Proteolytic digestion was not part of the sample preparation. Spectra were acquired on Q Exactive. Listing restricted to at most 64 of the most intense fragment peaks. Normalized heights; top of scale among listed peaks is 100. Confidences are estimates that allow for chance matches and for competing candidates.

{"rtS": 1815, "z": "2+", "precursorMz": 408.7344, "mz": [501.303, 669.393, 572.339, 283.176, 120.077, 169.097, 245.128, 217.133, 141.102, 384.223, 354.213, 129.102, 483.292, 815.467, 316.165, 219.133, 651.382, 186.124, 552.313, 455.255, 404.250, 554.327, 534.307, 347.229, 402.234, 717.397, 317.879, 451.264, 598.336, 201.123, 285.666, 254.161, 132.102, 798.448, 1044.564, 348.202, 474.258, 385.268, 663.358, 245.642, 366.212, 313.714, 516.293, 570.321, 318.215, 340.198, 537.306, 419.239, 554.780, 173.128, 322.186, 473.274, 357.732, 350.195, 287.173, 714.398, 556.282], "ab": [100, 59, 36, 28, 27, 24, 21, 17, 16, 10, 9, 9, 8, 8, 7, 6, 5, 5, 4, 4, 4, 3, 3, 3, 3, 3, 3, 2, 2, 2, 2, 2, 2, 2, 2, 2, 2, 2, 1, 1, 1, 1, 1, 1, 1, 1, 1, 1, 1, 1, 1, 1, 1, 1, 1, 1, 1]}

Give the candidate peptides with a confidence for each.
#1 FPAPGKTV	confident

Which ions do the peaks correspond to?
y2 at 219.133; y3 at 347.229; y4 at 404.250; y5 at 501.303; y6 at 572.339; y7 at 669.393; b2 at 245.128; b3 at 316.165; b6 at 598.336; b7(2+) at 350.195; y2-H2O at 201.123; y5-H2O at 483.292; y6-H2O at 554.327; y7-H2O at 651.382; a2 at 217.133; internal-PA-CO at 141.102; internal-PA at 169.097; internal-GK at 186.124; internal-PGK at 283.176; internal-GKT at 287.173; internal-APGK at 354.213; internal-PGKT at 384.223; internal-PAPGK at 451.264; internal-PAPGKT at 552.313

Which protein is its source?
DENN domain-containing protein 2D (DENND2D, Q9H6A0), residues 196 to 203.